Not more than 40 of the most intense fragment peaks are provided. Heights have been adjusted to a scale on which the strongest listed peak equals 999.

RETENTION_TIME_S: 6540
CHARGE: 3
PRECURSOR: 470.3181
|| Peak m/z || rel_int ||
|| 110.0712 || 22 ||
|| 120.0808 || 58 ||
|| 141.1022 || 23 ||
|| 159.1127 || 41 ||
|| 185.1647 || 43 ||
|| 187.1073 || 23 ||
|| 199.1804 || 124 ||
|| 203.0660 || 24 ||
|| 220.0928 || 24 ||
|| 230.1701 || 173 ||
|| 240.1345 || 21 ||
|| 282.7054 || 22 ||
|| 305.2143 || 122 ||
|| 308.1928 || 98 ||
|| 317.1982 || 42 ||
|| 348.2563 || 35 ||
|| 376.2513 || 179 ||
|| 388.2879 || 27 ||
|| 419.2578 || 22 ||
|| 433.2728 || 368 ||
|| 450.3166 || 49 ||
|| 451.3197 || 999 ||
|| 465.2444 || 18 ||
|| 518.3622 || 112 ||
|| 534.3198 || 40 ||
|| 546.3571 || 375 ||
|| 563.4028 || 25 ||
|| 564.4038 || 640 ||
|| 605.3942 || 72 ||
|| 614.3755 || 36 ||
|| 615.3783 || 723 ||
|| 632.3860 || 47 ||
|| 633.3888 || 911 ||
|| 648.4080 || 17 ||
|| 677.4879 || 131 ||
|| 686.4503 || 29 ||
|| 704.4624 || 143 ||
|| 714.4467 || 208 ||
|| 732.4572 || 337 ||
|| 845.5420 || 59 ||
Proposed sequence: (tmtpro)-AGLSVLLK(tmtpro)
ID confidence: 0.99
Modified residues: a TMTpro tag on the N-terminus and a TMTpro tag on K8
Chemical formula: C53[13C]14H119N11[15N]4O16
Error: +1.0 ppm
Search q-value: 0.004
Protein's organism: Homo sapiens
Residues the ladder does not order: none
Labelled peaks: 159.1127 -> internal SV-CO, 187.1073 -> internal SV, 282.7054 -> y2++, 305.2143 -> whole tag, 348.2563 -> a1, 376.2513 -> b1, 433.2728 -> b2, 451.3197 -> y1, 518.3622 -> a3, 546.3571 -> b3, 564.4038 -> y2, 605.3942 -> a4, 615.3783 -> b4-H2O, 633.3888 -> b4, 677.4879 -> y3, 704.4624 -> a5, 714.4467 -> b5-H2O, 732.4572 -> b5, 845.5420 -> b6

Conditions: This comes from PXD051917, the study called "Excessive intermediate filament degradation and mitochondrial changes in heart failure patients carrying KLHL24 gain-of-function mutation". Source species: Homo sapiens. The study asks how a gain-of-function mutation in the ubiquitin ligase adaptor KLHL24 causes heart failure. It compares patient-derived induced pluripotent stem cell cardiomyocytes carrying the mutation with gene-repaired isogenic controls by TMT proteomics, and patient left ventricle tissue with control tissue by label-free proteomics. The protease here was trypsin. Fragmentation: HCD; instrument: Orbitrap Exploris 480.